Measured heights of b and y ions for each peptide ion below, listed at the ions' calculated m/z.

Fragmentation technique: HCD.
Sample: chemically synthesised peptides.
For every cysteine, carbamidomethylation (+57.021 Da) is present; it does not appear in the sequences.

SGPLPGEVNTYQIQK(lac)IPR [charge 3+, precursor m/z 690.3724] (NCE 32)
145.061; 0.288 [b2] | 175.119; 1.000 [y1] | 242.114; 0.508 [b3] | 272.172; 0.882 [y2] | 385.256; 0.226 [y3] | 452.250; 0.025 [b5] | 585.372; 0.322 [y4] | 638.314; 0.140 [b7] |
713.430; 0.730 [y5] | 826.515; 0.461 [y6] | 851.426; 0.015 [b9] | 899.473; 0.046 [b16^2] | 954.573; 0.364 [y7] | 1243.595; 0.024 [b12] | 1332.727; 0.025 [y10]

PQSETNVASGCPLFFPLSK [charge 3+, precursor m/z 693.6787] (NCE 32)
147.113; 0.564 [y1] | 226.119; 0.298 [b2] | 234.145; 0.144 [y2] | 313.151; 0.077 [b3] | 347.229; 0.120 [y3] | 442.193; 0.129 [b4] | 444.282; 1.000 [y4] | 474.781; 0.363 [y8^2] |
554.797; 0.046 [y9^2] | 591.350; 0.278 [y5] | 657.284; 0.483 [b6] | 662.342; 0.034 [y12^2] | 738.419; 0.121 [y6] | 756.352; 0.277 [b7] | 827.389; 0.089 [b8] | 851.503; 0.043 [y7] |
914.421; 0.050 [b9] | 927.459; 0.028 [y17^2] | 948.555; 0.310 [y8] | 971.443; 0.026 [b10] | 1108.586; 0.014 [y9] | 1165.607; 0.089 [y10] | 1252.639; 0.061 [y11] | 1323.677; 0.013 [y12]

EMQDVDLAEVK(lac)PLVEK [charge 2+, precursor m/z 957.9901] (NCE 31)
147.113; 0.117 [y1] | 261.090; 0.112 [b2] | 276.155; 0.181 [y2] | 389.149; 0.091 [b3] | 488.308; 0.048 [y4] | 504.176; 0.147 [b4] | 585.361; 1.000 [y5] | 603.244; 0.095 [b5] |
665.813; 0.013 [b11^2] | 718.271; 0.051 [b6] | 770.882; 0.029 [b13^2] | 785.477; 0.266 [y6] | 831.355; 0.029 [b7] | 884.545; 0.140 [y7] | 893.469; 0.006 [y15^2] | 902.392; 0.067 [b8] |
1013.588; 0.253 [y8] | 1031.435; 0.019 [b9] | 1084.625; 0.311 [y9] | 1197.709; 0.094 [y10] | 1312.736; 0.237 [y11] | 1411.804; 0.061 [y12] | 1526.831; 0.035 [y13] | 1540.756; 0.006 [b13]

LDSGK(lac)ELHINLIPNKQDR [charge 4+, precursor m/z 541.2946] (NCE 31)
175.119; 0.265 [y1] | 229.118; 0.612 [b2] | 287.148; 0.043 [b5^2] | 290.146; 0.017 [y2] | 316.150; 0.044 [b3] | 373.172; 0.026 [b4] | 379.201; 0.487 [y6^2] | 418.204; 0.117 [y3] |
435.743; 0.052 [y7^2] | 449.921; 0.024 [y11^3] | 476.740; 0.038 [b8^2] | 487.616; 0.027 [y12^3] | 533.282; 0.205 [b9^2] | 546.299; 0.076 [y4] | 549.307; 0.010 [y9^2] | 590.304; 0.085 [b10^2] |
597.336; 0.036 [y14^3] | 605.849; 0.011 [y10^2] | 645.353; 0.115 [y16^3] | 646.846; 0.012 [b11^2] | 660.342; 0.052 [y5] | 674.378; 0.083 [y11^2] | 683.696; 0.104 [y17^3] | 702.330; 0.021 [b6] |
730.920; 0.061 [y12^2] | 757.395; 1.000 [y6] | 795.442; 0.059 [y13^2] | 870.479; 0.033 [y7] | 895.500; 0.010 [y14^2] | 924.010; 0.051 [y15^2] | 952.473; 0.174 [b8] | 983.563; 0.037 [y8] |
1097.606; 0.038 [y9] | 1179.600; 0.064 [b10] | 1292.684; 0.056 [b11] | 1347.749; 0.011 [y11]

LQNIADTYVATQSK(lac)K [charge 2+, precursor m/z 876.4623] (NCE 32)
147.113; 0.791 [y1] | 242.150; 1.000 [b2] | 347.229; 0.178 [y2] | 356.193; 0.954 [b3] | 434.261; 0.284 [y3] | 469.277; 0.011 [b4] | 540.314; 0.016 [b5] | 562.320; 0.140 [y4] |
655.341; 0.035 [b6] | 663.367; 0.360 [y5] | 734.404; 0.530 [y6] | 833.473; 0.534 [y7] | 996.536; 0.072 [y8] | 1018.520; 0.014 [b9] | 1097.584; 0.103 [y9] | 1212.611; 0.270 [y10] |
1283.648; 0.275 [y11] | 1396.732; 0.020 [y12] | 1510.775; 0.171 [y13]